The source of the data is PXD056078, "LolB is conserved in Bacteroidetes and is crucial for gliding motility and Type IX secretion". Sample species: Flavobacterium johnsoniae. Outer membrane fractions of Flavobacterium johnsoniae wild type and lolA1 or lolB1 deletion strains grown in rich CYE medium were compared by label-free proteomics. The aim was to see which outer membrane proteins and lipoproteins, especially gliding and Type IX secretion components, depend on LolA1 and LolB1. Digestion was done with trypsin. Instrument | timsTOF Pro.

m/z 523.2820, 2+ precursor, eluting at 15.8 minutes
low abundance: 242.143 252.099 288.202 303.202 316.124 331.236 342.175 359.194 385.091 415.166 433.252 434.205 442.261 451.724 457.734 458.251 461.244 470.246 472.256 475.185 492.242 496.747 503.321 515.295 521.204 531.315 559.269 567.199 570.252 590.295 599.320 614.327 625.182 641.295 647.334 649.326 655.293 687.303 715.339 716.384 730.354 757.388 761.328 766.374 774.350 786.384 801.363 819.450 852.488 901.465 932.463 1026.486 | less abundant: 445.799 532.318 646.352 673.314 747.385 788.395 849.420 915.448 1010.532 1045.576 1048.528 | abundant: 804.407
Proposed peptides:
* LQGTN(deam)AEIAK (confident, 98%)
Calculated monoisotopic mass: 1044.5451 Da; Precursor mass error: +4.1 ppm; Bonds covered: 6 of 9; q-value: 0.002; Protein: Succinate--CoA ligase [ADP-forming] subunit beta (sucC, A5FHX8); Species: Flavobacterium johnsoniae; Residues whose order the peaks leave open: A6-E7, I8-K10
Identified fragments: y3+ at 331.236; y5+ at 531.315; y6+ at 646.352; y7+ at 747.385; y8+ at 804.407; y9+ at 932.463; b7+ at 715.339; y4-H2O+ at 442.261; y7-NH3+ at 730.354; y8-H2O+ at 786.384; y9-NH3+ at 915.448; y9-H2O++ at 457.734